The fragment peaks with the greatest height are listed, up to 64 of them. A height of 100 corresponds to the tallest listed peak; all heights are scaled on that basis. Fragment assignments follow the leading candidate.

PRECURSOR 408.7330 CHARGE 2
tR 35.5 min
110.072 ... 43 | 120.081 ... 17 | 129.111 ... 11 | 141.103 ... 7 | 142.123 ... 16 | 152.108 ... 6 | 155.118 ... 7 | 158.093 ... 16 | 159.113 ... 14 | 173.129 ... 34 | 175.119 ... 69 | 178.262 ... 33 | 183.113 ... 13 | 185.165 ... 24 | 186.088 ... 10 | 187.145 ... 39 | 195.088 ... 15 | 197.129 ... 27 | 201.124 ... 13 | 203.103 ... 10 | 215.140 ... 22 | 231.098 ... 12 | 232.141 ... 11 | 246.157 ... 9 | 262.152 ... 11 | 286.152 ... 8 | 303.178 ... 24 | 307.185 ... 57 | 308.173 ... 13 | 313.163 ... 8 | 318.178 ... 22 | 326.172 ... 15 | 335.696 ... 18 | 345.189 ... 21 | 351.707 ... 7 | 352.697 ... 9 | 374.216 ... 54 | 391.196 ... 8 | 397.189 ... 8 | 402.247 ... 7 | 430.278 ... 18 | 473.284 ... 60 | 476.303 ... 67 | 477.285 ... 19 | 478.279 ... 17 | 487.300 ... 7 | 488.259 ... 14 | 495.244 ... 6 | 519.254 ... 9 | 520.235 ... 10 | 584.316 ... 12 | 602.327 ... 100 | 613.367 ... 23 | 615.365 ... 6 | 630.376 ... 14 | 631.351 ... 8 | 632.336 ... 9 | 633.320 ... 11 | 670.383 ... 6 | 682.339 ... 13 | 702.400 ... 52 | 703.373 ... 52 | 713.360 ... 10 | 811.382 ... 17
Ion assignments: y(1) at 175.12, y(2) at 232.14, y(3) at 303.18, y(4) at 374.22, y(5) at 473.28, y(6) at 602.33, y(7) at 703.37, b(2) at 215.14, y(1)-NH3 at 158.09, y(3)-NH3 at 286.15, y(6)-H2O at 584.32, b(2)-H2O at 197.13, b(3)-H2O at 326.17, a(2) at 187.15
Candidate: LTEVAAGR
Probability correct: 0.99
Modified residues: none
Calculated mass: 815.4501 Da
Intensity explained: 38%
Protein match: Hypothetical conserved protein (RHE_CH02687, Q2K6S8)
Protein's organism: Rhizobium etli
Residues whose order the peaks leave open: none

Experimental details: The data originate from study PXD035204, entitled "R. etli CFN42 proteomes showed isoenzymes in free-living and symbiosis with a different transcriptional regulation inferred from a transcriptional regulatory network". The analysed material came from Rhizobium etli CFN 42. Cells lysed in urea/CHAPS, reduced, alkylated with IAA, ethanol-precipitated, lysines chemically acetylated, trypsin-digested, SDC removed; nano-LC-MS/MS on Orbitrap, MaxQuant label-free identification. Recorded for this sample: strain: CFN42; material: free-living cells; setting: free-living culture; time: 6 h growth; medium: minimal medium with ammonium chloride and succinate. Proteolytic enzyme: trypsin. The instrument in this experiment was LTQ; ions were fragmented by HCD.